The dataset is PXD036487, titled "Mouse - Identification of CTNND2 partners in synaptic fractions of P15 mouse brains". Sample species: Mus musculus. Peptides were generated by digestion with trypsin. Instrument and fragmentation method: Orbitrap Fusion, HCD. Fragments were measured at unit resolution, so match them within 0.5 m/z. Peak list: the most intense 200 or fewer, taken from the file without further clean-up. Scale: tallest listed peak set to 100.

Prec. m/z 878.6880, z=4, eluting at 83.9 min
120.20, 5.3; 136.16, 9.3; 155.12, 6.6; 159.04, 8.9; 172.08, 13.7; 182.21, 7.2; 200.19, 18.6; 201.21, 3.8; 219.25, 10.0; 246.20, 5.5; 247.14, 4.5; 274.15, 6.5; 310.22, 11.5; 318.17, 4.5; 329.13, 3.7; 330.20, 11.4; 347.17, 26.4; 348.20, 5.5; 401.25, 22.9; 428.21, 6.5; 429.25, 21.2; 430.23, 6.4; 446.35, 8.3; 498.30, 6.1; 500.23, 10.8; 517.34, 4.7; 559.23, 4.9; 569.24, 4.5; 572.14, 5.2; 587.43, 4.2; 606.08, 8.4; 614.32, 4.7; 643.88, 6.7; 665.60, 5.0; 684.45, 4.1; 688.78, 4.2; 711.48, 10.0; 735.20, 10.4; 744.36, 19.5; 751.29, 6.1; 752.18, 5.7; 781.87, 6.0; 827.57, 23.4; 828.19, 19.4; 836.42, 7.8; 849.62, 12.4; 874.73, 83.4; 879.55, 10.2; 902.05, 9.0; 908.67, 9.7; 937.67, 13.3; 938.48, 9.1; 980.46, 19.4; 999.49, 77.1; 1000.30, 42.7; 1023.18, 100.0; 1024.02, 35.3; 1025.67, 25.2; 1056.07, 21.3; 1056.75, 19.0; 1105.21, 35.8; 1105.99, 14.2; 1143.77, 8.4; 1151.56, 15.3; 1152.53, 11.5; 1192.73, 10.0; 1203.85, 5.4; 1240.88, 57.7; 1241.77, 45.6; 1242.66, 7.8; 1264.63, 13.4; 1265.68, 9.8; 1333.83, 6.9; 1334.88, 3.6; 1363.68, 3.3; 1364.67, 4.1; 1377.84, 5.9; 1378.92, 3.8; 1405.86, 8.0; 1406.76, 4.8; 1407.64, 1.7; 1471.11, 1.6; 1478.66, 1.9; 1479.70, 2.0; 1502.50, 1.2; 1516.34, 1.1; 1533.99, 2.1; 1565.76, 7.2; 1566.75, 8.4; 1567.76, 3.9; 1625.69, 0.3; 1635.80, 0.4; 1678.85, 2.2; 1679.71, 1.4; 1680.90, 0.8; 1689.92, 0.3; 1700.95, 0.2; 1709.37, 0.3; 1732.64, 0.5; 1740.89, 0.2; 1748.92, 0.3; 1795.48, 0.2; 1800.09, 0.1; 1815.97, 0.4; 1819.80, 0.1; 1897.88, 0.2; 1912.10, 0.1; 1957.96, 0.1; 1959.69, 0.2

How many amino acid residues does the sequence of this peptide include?
Residues: 33.

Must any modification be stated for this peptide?
No modifications to list.

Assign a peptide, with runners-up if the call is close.
QAFVAGGAGSGEPPHVPHHISDVLSDITYYVYK
Conf.: near certain, 99%

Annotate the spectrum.
120.20: immonium F, 136.16: immonium Y, 172.08: a2, 182.21: b2-H2O, 200.19: b2, 310.22: y2, 329.13: b3-H2O, 330.20: b3-NH3, 347.17: b3, 428.21: b4-H2O, 429.25: b4-NH3, 430.23: b4-NH3 iso1, 446.35: b4, 500.23: b5-NH3, 517.34: b5, 572.14: y4, 614.32: b7-NH3, 735.20: y5, 827.57: y21 3+, 836.42: y6, 908.67: y15 2+ or b19-H2O 2+, 937.67: y25 3+, 980.46: y27 3+, 999.49: y28 3+, 1023.18: y29 3+, 1025.67: y17 2+, 1056.07: y30 3+, 1105.21: y31 3+, 1143.77: y19 2+, 1151.56: y9, 1152.53: y9 iso1, 1240.88: y21 2+, 1264.63: y10, 1265.68: y10 iso1, 1333.83: y23 2+, 1405.86: y25 2+, 1533.99: y29 2+, 1565.76: y13, 1566.75: y13 iso1

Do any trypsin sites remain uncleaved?
No.

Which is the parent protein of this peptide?
WD repeat-containing protein 81 (Wdr81, Q5ND34), residues 420 to 452.